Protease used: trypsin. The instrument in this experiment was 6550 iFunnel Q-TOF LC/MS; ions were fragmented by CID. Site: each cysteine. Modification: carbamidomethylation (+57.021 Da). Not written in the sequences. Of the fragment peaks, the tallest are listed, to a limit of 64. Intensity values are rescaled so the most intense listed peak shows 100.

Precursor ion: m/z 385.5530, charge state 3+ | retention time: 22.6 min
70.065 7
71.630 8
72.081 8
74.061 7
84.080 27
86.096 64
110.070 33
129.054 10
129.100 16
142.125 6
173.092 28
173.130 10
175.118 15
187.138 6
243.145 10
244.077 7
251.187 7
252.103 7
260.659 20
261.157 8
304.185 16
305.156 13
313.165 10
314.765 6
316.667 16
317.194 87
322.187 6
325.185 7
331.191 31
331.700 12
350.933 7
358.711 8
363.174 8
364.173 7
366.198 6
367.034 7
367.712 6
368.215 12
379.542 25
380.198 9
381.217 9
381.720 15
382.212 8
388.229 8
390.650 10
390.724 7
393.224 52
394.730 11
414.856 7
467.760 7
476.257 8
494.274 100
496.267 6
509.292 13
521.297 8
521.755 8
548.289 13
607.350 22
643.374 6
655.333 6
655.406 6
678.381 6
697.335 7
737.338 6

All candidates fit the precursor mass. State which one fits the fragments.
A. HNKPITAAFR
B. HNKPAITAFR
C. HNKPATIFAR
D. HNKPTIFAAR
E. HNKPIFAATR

HNKPAITAFR, candidate B.

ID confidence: very high
Fragment matches:
70.065	Imm-P
74.061	Imm-T
84.080	Imm-K-NH3
86.096	Imm-L/I
110.070	Imm-H
173.092	internal-TA
175.118	y1
243.145	internal-NK
304.185	y5^2+
305.156	y2-NH3
322.187	y2
331.191	b6^2+
363.174	b3-NH3
379.542	precursor-H2O^3+
380.198	b3
381.720	b7^2+
388.229	y7^2+
393.224	y3
476.257	y4-H2O
494.274	y4
509.292	y9^2+
548.289	b5
607.350	y5
643.374	b6-H2O
678.381	y6